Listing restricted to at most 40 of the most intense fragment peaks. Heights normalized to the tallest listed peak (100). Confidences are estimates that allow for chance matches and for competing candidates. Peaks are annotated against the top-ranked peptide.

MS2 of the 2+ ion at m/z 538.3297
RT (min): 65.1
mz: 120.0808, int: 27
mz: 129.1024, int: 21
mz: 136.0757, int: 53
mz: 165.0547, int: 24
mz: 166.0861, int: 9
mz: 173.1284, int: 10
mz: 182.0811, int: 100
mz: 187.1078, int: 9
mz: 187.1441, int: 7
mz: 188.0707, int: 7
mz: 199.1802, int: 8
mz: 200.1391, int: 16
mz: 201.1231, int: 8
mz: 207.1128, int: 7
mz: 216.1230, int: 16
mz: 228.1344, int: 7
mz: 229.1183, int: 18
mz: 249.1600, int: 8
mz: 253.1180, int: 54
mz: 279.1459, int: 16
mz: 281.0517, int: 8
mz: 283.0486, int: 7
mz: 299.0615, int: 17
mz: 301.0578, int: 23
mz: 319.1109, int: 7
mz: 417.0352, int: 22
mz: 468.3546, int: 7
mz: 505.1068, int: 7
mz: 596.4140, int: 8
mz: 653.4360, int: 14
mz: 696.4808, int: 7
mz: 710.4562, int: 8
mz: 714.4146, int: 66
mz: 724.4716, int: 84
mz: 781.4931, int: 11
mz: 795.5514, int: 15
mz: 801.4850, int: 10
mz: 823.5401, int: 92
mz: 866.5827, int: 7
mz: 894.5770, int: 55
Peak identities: 136.0757 imm(Y), 182.0811 y_1, 228.1344 internal GAV, 253.1180 y_2, 468.3546 b_4, 596.4140 b_6, 653.4360 b_7, 696.4808 a_8, 724.4716 b_8, 823.5401 b_9, 866.5827 a_10, 894.5770 b_10
Plausible peptides:
  KLLLGAGAVAY (firm)
Calculated monoisotopic mass: 1074.6437 Da
Matched intensity: 54%
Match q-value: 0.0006
Protein's organism: Homo sapiens
Neutral mass: 1074.645 Da
Order taken from the database: K1-L4, G5-A6

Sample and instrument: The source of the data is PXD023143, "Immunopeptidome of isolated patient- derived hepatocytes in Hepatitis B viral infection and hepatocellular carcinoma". Material from Homo sapiens was analysed. Experimental condition: extract: HLA-I bound peptides (immunoprecipitation). Data were acquired on peptides that had not been treated with a protease. Instrument: Orbitrap Fusion Lumos, HCD.